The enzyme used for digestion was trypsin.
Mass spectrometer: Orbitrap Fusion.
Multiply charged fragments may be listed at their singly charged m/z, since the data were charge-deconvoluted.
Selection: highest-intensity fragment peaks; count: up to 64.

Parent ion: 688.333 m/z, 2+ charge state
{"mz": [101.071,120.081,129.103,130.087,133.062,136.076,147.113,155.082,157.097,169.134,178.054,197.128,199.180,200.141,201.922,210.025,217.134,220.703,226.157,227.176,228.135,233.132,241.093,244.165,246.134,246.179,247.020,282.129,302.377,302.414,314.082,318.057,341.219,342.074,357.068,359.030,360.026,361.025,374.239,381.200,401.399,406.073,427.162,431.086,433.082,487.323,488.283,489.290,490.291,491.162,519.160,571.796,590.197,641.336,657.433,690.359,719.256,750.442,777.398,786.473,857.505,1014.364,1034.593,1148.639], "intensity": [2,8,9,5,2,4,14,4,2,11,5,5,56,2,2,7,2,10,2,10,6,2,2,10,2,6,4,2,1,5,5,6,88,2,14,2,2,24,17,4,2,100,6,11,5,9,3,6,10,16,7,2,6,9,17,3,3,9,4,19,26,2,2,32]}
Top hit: C[+39.9949]DM[+15.9949]IAEGIIGAVK
P(correct): 0.75
Precursor neutral mass: 1374.651 Da
What each peak is: y1 (147.113); y2 (246.179); y4 (374.239); y5 (487.323); y7 (657.433); y8 (786.473); y9 (857.505); b3 (406.073); b4 (519.160); b5 (590.197); y1-H2O (129.103); y1-NH3 (130.087); b3-CH4SO (342.074); a4 (491.162); internal GAV (228.135); internal GIIG (341.219)